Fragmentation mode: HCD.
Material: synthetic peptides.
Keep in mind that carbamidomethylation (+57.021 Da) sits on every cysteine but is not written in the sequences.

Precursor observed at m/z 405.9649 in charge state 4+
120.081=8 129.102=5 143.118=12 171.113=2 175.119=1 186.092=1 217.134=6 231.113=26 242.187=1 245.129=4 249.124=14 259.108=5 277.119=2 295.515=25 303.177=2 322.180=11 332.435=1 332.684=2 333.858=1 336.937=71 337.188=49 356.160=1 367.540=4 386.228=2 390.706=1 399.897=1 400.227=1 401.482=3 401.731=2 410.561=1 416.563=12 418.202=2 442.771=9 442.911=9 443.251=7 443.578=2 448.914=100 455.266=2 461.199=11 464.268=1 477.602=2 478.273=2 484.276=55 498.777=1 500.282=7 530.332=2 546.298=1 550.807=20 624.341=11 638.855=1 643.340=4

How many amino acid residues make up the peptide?
Number of residues: 14.

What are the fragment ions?
- 175.119: y1 +R
- 303.177: y3 +AG
- 418.202: y4 +D
- 546.298: y5 +K
- 322.180: y6++ +P
- 386.228: y7++ +K
- 442.771: y8++ +L
- 295.515: y8+++
- 500.282: y9++ +D
- 333.858: y9+++
- 550.807: y10++ +T
- 367.540: y10+++
- 624.341: y11++ +F
- 416.563: y11+++
- 448.914: y12+++ +P
- 336.937: y12++++
- 277.119: b2 +EF
- 259.108: b2-H2O
- 356.160: b3-H2O
- 249.124: a2
- 217.134: int(FP-CO)
- 242.187: int(LK)
- 245.129: int(FP)
- 120.081: imm(F)
- 337.188: y12++++ iso1

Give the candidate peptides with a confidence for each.
EFPFTDLKPKDAGR (very high)